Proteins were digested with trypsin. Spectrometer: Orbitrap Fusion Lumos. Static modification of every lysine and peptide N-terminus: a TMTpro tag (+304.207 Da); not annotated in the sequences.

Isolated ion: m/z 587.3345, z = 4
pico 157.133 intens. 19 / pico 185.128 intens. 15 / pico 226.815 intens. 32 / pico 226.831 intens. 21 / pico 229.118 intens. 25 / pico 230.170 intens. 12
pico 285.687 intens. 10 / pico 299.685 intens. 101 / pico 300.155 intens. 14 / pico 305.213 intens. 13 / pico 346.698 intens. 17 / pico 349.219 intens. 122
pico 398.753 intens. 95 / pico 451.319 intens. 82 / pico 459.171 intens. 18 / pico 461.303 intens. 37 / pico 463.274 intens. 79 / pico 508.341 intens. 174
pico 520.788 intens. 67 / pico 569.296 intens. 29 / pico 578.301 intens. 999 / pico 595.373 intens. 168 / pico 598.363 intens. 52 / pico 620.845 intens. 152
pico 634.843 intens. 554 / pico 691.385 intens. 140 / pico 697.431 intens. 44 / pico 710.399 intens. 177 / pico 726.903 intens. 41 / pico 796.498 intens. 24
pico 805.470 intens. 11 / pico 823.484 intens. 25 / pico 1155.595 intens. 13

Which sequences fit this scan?
GVHVVEDDLLAALDSGK
Est. probability: 99%

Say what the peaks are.
int LA-CO = 157.133, int LA = 185.128, int VE = 229.118, b3++ = 299.685, int ALD = 300.155, intact tag = 305.213, y4-H2O++ = 346.698, b4++ = 349.219, b5++ = 398.753, y1 = 451.319, int VEDD = 459.171, b2 = 461.303, b6++ = 463.274, y2 = 508.341, b7++ = 520.788, b8-H2O++ = 569.296, b8++ = 578.301, y3 = 595.373, b3 = 598.363, b9++ = 634.843, b10++ = 691.385, b4 = 697.431, y4 = 710.399, b11++ = 726.903, b5 = 796.498, y5-H2O = 805.470, y5 = 823.484, b8 = 1155.595

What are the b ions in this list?
b2, b3, b4, b5, b6, b7, b8, b9, b10 and b11.

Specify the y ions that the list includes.
y1, y2, y3, y4 and y5.

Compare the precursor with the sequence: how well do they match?
Referenced to the computed m/z of 587.3345, the error is +0.1 ppm.

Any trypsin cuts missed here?
No site was missed.